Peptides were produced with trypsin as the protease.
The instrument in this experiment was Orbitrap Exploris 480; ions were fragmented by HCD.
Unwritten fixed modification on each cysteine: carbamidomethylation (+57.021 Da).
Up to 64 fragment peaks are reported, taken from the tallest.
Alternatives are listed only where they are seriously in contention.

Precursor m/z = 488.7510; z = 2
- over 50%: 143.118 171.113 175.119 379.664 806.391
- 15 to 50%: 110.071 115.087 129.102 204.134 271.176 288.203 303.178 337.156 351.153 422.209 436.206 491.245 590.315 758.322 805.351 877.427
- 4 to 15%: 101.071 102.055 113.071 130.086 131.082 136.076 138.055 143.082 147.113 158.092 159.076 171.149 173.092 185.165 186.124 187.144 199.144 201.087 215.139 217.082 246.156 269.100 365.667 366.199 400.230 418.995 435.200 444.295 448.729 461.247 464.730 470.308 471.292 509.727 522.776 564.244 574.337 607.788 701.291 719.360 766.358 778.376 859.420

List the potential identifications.
VASEVGTEGK
Confidence: 0.99

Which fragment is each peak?
102.055 immonium E | 129.102 y(1)-H2O | 130.086 y(1)-NH3 | 143.118 a(2) | 147.113 y(1) | 171.113 b(2) | 186.124 y(2)-H2O | 204.134 y(2) | 491.245 y(5) | 590.315 y(6) | 719.360 y(7) | 806.391 y(8) | 859.420 y(9)-H2O | 877.427 y(9)

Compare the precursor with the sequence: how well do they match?
The calculated m/z is 488.7509, so the error is +0.2 ppm.